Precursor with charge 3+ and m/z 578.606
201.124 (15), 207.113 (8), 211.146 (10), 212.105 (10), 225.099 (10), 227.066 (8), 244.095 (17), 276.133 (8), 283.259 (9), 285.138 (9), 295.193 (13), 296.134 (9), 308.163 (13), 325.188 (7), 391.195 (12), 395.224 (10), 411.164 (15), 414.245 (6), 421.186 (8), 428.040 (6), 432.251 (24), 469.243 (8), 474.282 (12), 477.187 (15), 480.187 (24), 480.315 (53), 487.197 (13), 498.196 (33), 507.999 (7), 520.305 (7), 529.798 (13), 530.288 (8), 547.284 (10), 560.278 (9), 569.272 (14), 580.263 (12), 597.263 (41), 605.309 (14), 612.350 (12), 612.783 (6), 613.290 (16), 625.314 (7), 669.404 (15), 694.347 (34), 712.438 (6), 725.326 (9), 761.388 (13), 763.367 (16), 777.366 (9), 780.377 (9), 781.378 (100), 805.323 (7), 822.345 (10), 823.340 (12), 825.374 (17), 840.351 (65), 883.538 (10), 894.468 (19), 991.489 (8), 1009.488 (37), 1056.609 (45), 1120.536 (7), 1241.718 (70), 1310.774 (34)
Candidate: GHTDSVQDISFDHSGK[+4.0251], firm
Formula: C72H104[2H]4N22O28 | Calculated monoisotopic mass: 1732.7954 Da | Intensity explained: 51% | Bond coverage: 11 of 15 | Protein: Platelet-activating factor acetylhydrolase IB subunit beta (PAFAH1B1, P43034) | Residues: 148-163 | Observed mass: 1732.796 Da
Peaks accounted for:
m/z 781.378: y7+
m/z 840.351: b8+
m/z 597.263: b6+
m/z 1009.488: y9+
m/z 694.347: y6+
m/z 498.196: b5+
m/z 432.251: y4+
m/z 480.187: b5-H2O+
m/z 894.468: y8+
m/z 244.095: QD internal
m/z 763.367: y7-H2O+
m/z 411.164: b4+
m/z 201.124: IS internal
m/z 569.272: y10++
m/z 295.193: y3+
m/z 487.197: SFDH internal
m/z 391.195: y7++
m/z 822.345: b8-H2O+
m/z 225.099: HS internal
m/z 547.284: y5+
m/z 725.326: b7+
m/z 560.278: y10-H2O++
m/z 296.134: b3+
m/z 991.489: y9-H2O+
m/z 1120.536: y10-NH3+
m/z 414.245: y4-H2O+

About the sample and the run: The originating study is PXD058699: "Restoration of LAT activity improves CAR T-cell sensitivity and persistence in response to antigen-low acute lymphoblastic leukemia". The biological source of the sample is Homo sapiens. Peptides were generated by digestion with trypsin. Measurements were performed with Q Exactive HF-X as the instrument. Note that fragments of known charge are reported as if singly charged.